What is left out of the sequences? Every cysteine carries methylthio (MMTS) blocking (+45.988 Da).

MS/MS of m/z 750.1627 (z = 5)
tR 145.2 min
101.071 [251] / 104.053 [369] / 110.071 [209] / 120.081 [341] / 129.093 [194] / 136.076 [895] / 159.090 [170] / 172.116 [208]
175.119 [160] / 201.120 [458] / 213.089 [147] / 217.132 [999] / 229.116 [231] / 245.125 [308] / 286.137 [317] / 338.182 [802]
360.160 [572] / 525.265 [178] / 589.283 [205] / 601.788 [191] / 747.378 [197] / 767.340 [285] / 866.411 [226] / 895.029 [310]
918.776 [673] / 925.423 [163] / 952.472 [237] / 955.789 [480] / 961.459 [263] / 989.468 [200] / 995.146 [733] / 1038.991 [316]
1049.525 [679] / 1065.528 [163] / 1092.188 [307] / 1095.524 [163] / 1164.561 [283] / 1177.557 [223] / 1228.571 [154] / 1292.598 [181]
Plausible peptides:
1) MLDLGAYTQAVQEHLVQAQYWHDPLKEEDYR | confident
Modified residues: none
Matched intensity: 64%
Precursor neutral mass: 3745.777 Da
Stretches of unproven order: M1-D3, G5-Y7, A10-V11, E13-H14, A18-H22, L25-D29
Annotated peaks:
imm Q 101.071
imm M 104.053
imm H 110.071
imm Y 136.076
imm W 159.090
y1 175.119
int. DP 213.089
int. LD 229.116
int. DLG 286.137
y2 338.182
b3 360.160
y8(2+) 525.265
y22(3+) 918.776
y14(2+) 925.423
y7 952.472
y23(3+) 961.459
y15(2+) 989.468
y24(3+) 995.146
y16(2+) 1038.991
y8 1049.525
y27(3+) 1092.188
y17(2+) 1095.524
y9 1164.561
y19(2+) 1228.571
y20(2+) 1292.598

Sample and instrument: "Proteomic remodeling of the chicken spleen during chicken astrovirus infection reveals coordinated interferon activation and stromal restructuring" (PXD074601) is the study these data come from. Species: Gallus gallus. The protein sample was treated with trypsin for digestion. The instrument used was Q Exactive.